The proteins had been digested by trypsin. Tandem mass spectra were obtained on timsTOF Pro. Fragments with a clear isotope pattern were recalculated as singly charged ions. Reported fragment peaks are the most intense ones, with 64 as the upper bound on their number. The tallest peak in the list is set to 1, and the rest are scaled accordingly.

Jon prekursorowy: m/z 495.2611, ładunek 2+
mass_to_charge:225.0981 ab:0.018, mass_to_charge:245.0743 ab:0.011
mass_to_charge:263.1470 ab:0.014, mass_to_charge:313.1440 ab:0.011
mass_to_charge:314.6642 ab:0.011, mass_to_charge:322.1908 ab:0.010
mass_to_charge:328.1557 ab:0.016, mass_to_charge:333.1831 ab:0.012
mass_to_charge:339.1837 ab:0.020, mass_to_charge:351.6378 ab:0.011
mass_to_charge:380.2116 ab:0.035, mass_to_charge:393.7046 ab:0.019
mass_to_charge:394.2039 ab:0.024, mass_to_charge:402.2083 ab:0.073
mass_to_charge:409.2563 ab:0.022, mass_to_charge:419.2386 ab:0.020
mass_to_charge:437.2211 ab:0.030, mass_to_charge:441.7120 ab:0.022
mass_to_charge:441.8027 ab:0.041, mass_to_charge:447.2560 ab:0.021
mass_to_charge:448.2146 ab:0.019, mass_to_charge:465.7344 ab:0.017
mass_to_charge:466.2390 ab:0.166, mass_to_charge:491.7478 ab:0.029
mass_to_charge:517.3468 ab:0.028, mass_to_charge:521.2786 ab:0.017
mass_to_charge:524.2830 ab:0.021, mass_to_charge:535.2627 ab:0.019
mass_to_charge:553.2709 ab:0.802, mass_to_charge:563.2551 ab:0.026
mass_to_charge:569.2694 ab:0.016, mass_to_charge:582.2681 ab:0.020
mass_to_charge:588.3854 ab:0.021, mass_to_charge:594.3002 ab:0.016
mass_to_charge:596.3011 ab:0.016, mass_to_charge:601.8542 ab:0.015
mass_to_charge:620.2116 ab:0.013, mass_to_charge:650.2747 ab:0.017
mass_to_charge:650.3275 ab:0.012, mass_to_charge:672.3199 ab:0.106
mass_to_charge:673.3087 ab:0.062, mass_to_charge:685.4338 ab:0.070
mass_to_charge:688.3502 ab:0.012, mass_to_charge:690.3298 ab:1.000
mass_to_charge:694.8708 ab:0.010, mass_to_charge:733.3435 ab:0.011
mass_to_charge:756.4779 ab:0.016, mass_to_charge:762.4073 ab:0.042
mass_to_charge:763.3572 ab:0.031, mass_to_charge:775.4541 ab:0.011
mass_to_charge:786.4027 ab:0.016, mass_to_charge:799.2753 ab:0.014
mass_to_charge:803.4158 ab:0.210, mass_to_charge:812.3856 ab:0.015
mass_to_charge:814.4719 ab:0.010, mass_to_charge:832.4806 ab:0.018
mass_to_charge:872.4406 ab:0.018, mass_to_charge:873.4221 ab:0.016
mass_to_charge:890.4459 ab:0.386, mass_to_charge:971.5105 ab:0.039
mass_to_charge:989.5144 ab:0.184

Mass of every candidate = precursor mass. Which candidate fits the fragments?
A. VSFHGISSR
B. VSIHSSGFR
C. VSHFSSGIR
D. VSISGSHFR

It is B, VSIHSSGFR. Number of matched b and y ions: 3 for A, 8 for B, 3 for C and 5 for D.

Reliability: very high
Ions assigned:
225.0981,internal HS
322.1908,y2+
402.2083,y7++
419.2386,b4-H2O+
466.2390,y4+
524.2830,b5+
535.2627,y5-H2O+
553.2709,y5+
650.3275,b7-H2O+
672.3199,y6-H2O+
673.3087,y6-NH3+
690.3298,y6+
803.4158,y7+
872.4406,y8-H2O+
873.4221,y8-NH3+
890.4459,y8+
989.5144,prec+